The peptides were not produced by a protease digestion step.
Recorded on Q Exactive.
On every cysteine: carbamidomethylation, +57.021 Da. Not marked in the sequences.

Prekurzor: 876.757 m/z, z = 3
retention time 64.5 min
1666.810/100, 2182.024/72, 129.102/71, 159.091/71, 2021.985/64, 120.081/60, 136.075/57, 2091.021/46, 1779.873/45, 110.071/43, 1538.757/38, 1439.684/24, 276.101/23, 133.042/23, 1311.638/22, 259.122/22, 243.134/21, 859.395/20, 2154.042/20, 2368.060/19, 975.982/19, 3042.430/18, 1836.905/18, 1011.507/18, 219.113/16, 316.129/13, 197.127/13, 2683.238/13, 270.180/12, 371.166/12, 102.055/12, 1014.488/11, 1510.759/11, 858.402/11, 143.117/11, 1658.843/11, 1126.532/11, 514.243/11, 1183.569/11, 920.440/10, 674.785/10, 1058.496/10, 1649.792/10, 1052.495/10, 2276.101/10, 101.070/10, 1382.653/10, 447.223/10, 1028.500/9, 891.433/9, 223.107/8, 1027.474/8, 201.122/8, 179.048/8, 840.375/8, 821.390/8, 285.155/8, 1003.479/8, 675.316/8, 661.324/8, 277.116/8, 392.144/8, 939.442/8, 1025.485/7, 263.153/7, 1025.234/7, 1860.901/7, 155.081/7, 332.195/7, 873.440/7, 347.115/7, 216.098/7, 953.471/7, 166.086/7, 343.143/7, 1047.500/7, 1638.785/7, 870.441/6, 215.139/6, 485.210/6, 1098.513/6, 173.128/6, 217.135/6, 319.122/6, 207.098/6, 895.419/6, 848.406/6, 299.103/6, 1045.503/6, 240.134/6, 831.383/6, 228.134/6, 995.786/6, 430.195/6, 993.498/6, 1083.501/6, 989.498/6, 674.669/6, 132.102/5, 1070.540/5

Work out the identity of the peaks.
| m/z | ion |
|---|---|
| 132.102 | y1 +L |
| 447.223 | y3 +WE |
| 1027.474 | b8 |
| 514.243 | b8^2 |
| 1126.532 | b9 +V |
| 1183.569 | b10 +G |
| 1311.638 | b11 +Q |
| 1382.653 | b12 +A |
| 1439.684 | b13 +G |
| 1538.757 | b14 +V |
| 1666.810 | b15 +Q |
| 1779.873 | b16 +I |
| 1836.905 | b17 +G |
| 975.982 | b18^2 +N |
| 2021.985 | b19 +A |
| 1011.507 | b19^2 |
| 2182.024 | b20 +C |
| 243.134 | y2-H2O |
| 1649.792 | b15-NH3 |
| 1510.759 | a14 |
| 2154.042 | a20 |
| 173.128 | internal IS-CO |
| 201.122 | internal IS |
| 228.134 | internal VQ |
| 285.155 | internal VGQ |
| 316.129 | internal WE |
| 319.122 | internal CW-CO |
| 347.115 | internal CW |
| 101.070 | immonium Q |
| 102.055 | immonium E |
| 110.071 | immonium H |
| 133.042 | immonium C(cam) |
| 159.091 | immonium W |

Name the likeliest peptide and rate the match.
MRECISIHVGQAGVQIGNACWEL (firm)

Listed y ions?
y1 and y3.

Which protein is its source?
Tubulin alpha-1A chain (Tuba1a, P68369), residues 1 to 23; the same sequence is also encoded elsewhere (other genes: 4).